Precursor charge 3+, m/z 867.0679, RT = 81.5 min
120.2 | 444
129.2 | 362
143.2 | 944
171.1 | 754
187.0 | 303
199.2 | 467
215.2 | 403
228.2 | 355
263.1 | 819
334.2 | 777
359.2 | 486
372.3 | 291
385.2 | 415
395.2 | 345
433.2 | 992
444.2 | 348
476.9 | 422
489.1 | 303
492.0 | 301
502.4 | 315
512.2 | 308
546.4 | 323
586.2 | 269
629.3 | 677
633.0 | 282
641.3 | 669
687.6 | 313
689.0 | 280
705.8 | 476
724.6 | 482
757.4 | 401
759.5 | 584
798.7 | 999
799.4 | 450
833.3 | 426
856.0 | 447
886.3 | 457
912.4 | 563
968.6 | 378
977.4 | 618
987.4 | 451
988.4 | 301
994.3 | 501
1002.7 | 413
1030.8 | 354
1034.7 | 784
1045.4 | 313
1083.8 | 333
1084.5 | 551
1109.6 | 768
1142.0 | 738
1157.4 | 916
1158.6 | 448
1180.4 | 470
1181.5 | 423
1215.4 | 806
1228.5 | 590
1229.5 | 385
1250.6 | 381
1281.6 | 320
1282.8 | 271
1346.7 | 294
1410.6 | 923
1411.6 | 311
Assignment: VAFDVDENLSVETAN[Deamidated]EHVYATM[Oxidation]K, strong, 95%
Mods: deamidation on N15 and oxidation on M22
Elemental formula: C112H171N27O42S
Calculated mass: 2598.1796 Da
Matched intensity: 45%
Cleavages seen: 14 of 22
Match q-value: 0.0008
From protein: Apolipoprotein Bb, tandem duplicate 1 isoform X1 (apobb.1, A0A8M2B7H0)
Location: 3205-3227
Identified fragments:
120.2 | 444 (imm(F))
129.2 | 362 (n/a)
143.2 | 944 (a2)
171.1 | 754 (b2)
187.0 | 303 (n/a)
199.2 | 467 (n/a)
215.2 | 403 (n/a)
228.2 | 355 (n/a)
263.1 | 819 (n/a)
334.2 | 777 (n/a)
359.2 | 486 (n/a)
372.3 | 291 (n/a)
385.2 | 415 (n/a)
395.2 | 345 (y3)
433.2 | 992 (b4)
444.2 | 348 (n/a)
476.9 | 422 (n/a)
489.1 | 303 (n/a)
492.0 | 301 (n/a)
502.4 | 315 (n/a)
512.2 | 308 (n/a)
546.4 | 323 (n/a)
586.2 | 269 (b11-H2O²⁺)
629.3 | 677 (y5)
633.0 | 282 (n/a)
641.3 | 669 (y11²⁺)
687.6 | 313 (n/a)
689.0 | 280 (n/a)
705.8 | 476 (y12²⁺)
724.6 | 482 (n/a)
757.4 | 401 (n/a)
759.5 | 584 (n/a)
798.7 | 999 (y14²⁺)
799.4 | 450 (n/a)
833.3 | 426 (n/a)
856.0 | 447 (n/a)
886.3 | 457 (n/a)
912.4 | 563 (y16²⁺)
968.6 | 378 (n/a)
977.4 | 618 (n/a)
987.4 | 451 (n/a)
988.4 | 301 (n/a)
994.3 | 501 (y8)
1002.7 | 413 (n/a)
1030.8 | 354 (n/a)
1034.7 | 784 (y18²⁺)
1045.4 | 313 (n/a)
1083.8 | 333 (y19²⁺)
1084.5 | 551 (n/a)
1109.6 | 768 (y9)
1142.0 | 738 (y20²⁺)
1157.4 | 916 (n/a)
1158.6 | 448 (n/a)
1180.4 | 470 (y10)
1181.5 | 423 (y10 13C)
1215.4 | 806 (y21²⁺)
1228.5 | 590 (n/a)
1229.5 | 385 (n/a)
1250.6 | 381 (y22²⁺)
1281.6 | 320 (y11)
1282.8 | 271 (y11 13C)
1346.7 | 294 (n/a)
1410.6 | 923 (y12)
1411.6 | 311 (y12 13C)

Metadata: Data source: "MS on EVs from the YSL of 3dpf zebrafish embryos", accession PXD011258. Source species: Danio rerio. Recorded for this sample: material: extracellular vesicles. Proteins were proteolysed with trypsin. Data were collected with HCD fragmentation on LTQ Orbitrap. Expect fragment mass errors of up to 0.5 m/z.